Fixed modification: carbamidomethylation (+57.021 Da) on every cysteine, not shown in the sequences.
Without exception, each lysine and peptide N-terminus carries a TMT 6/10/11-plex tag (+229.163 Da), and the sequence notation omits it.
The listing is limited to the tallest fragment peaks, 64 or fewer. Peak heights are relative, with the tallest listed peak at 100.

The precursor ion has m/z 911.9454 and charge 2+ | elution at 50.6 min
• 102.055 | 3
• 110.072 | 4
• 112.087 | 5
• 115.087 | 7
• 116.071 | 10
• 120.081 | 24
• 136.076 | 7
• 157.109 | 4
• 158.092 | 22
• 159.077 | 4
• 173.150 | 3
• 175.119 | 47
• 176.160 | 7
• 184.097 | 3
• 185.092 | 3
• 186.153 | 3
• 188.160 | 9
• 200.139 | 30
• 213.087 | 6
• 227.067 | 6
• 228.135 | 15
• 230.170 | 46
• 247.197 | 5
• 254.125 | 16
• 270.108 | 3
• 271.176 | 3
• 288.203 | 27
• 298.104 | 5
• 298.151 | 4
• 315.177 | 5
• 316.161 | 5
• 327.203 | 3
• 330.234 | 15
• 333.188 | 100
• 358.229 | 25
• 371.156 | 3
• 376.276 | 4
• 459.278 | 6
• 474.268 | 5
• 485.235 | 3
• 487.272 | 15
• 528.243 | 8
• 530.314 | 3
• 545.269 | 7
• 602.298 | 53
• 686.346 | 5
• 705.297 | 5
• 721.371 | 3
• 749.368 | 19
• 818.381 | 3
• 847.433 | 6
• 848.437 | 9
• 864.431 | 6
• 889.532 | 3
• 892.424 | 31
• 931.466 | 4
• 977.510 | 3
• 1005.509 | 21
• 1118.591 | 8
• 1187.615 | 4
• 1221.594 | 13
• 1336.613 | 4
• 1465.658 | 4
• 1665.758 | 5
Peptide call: QEDFE(+14.02)LLCPDGTR
Confidence: very likely, 90%
PTMs: methylation on E5; Calculated monoisotopic mass: 1821.8770 Da; Mass error: -0.4 ppm; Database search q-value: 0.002; Neutral mass: 1821.876 Da; Stretches of unproven order: P9-D10, G11-T12
Matched peaks:
102.055 → imm. E
112.087 → imm. R-NH3
120.081 → imm. F
157.109 → y1-H2O
158.092 → y1-NH3
159.077 → int(GT)
175.119 → y1
185.092 → int(PD-CO)
213.087 → int(PD)
230.170 → intact tag
270.108 → int(PDG)
315.177 → y3-H2O
316.161 → y3-NH3
330.234 → a1
333.188 → y3
358.229 → b1
371.156 → int(PDGT)
459.278 → a2
487.272 → b2
528.243 → y5-NH3
545.269 → y5
602.298 → b3
705.297 → y6
721.371 → a4
749.368 → b4
818.381 → y7
864.431 → a5
892.424 → b5
931.466 → y8
977.510 → a6
1005.509 → b6
1118.591 → b7
1221.594 → y10
1336.613 → y11
1465.658 → y12

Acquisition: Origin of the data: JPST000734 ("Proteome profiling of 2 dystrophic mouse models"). Organism: Mus musculus. Recorded for this sample: strain: C57BL/6 background; material: tibialis anterior muscle; health: mixed: healthy and Duchenne muscular dystrophy models; multiplexed genotypes: wild type, mdx, mdx52 (3 mice each); fraction: IEF fraction 10. Proteolytic enzyme: trypsin. Spectra were recorded on Q Exactive using HCD fragmentation.